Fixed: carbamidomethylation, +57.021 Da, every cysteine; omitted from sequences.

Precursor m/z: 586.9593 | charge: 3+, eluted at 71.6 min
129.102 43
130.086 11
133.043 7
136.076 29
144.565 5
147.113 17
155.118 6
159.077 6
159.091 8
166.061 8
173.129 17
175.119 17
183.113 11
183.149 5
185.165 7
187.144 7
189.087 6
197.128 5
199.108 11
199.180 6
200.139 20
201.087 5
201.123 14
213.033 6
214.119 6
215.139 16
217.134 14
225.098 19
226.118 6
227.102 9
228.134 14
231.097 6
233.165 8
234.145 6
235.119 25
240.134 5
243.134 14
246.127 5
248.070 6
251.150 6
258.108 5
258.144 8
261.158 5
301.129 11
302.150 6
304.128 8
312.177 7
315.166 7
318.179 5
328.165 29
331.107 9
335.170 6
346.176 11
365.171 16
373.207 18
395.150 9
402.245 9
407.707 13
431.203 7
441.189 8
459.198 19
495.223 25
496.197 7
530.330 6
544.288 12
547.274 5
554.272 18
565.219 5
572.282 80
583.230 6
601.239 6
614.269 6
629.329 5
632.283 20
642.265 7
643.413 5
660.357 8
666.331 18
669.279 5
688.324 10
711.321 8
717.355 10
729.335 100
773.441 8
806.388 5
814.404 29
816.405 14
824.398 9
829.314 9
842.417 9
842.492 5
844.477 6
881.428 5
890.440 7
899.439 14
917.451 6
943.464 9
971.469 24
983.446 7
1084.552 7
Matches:
1. HSSFLPFTIPHCTSK [confident]
Mods: only the fixed ones; Molecular formula: C80H119N21O22S; Error: +0.1 ppm; Intensity explained: 45%; Backbone bonds with an ion: 11 of 14; Neutral mass: 1757.856 Da
Ion assignments: 729.34 [y6], 572.28 [b5], 129.10 [y1-H2O], 328.17 [int. PFT-H2O], 495.22 [y4], 632.28 [y5], 225.10 [b2], 459.20 [b4], 554.27 [b5-H2O], 147.11 [y1], 365.17 [y6 2+], 899.44 [b8-H2O], 816.41 [b7], 544.29 [a5], 346.18 [int. PFT], 130.09 [y1-NH3], 395.15 [int. PHC], 943.46 [y8], 842.42 [y7], 711.32 [y6-H2O], 441.19 [b4-H2O], 133.04 [imm(C(cam))], 496.20 [int. PHCT], 431.20 [a4], 583.23 [int. PHCTS], 917.45 [b8], 335.17 [b6 2+], 614.27 [y5-H2O], 234.15 [y2]

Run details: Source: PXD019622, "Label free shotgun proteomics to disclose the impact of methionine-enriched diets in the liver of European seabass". The material is from Dicentrarchus labrax. European seabass juveniles were fed plant-based diets with four dietary methionine levels (0.77%, 1%, 1.36% and 1.66% w/w; 1% is the reference diet) for 85 days in triplicate tanks. Liver proteomes of three fish per tank (nine per diet) were compared by label-free shotgun proteomics to assess the hepatic response to methionine supplementation. Conditions of this sample: material: liver; time: 85 days of feeding. Digestion of the proteins employed trypsin. The peptides were measured on Q Exactive.